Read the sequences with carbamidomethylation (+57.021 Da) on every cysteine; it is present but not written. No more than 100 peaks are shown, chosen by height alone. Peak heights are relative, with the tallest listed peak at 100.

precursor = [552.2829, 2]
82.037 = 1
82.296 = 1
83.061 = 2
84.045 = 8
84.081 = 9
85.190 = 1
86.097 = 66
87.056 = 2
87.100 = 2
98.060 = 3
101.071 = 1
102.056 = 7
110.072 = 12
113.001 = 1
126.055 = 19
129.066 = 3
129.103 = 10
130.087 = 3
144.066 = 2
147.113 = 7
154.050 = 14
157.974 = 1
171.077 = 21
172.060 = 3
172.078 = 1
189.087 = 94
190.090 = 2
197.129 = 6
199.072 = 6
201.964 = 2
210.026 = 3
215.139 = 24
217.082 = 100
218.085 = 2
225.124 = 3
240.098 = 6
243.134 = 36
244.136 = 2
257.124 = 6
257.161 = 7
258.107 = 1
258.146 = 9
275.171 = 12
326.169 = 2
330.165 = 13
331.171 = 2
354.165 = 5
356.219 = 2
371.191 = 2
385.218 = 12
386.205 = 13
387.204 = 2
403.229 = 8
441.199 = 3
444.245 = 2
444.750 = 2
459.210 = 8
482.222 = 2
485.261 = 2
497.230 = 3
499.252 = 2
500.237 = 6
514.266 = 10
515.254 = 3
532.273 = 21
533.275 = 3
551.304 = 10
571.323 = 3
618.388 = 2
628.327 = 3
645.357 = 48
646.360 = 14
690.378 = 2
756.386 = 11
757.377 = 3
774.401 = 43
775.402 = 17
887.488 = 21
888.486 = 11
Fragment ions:
147.113 y1 +K
275.171 y2 +Q
403.229 y3 +Q
532.273 y4 +E
645.357 y5 +L
774.401 y6 +E
887.488 y7 +I
444.245 y7++
217.082 b2 +SE
330.165 b3 +I
459.210 b4 +E
129.103 y1-H2O
130.087 y1-NH3
257.161 y2-H2O
258.146 y2-NH3
385.218 y3-H2O
386.205 y3-NH3
514.266 y4-H2O
628.327 y5-NH3
756.386 y6-H2O
757.377 y6-NH3
199.072 b2-H2O
441.199 b4-H2O
189.087 a2
215.139 internal-EI-CO
225.124 internal-EI-H2O
240.098 internal-EQ-H2O
243.134 internal-EI
257.124 internal-QQ
258.107 internal-EQ
356.219 internal-IEL
371.191 internal-LEQ
485.261 internal-EIEL
499.252 internal-LEQQ
500.237 internal-ELEQ
84.045 imm. E-H2O
84.081 imm. K-NH3
86.097 imm. L/I
101.071 imm. Q
102.056 imm. E
87.100 imm. L/I isotope
190.090 a2 isotope
218.085 b2 isotope
244.136 internal-EI isotope
331.171 b3 isotope
387.204 y3-NH3 isotope
444.750 y7++ isotope
533.275 y4 isotope
646.360 y5 isotope
775.402 y6 isotope
888.486 y7 isotope
Shortlist:
1) SEIELEQQK (near certain)
PTMs: none
Formula: C46H78N12O19
Residues the ladder does not order: S1-E2

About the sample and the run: The sample: organism: Helicobacter pylori. Enzyme: trypsin.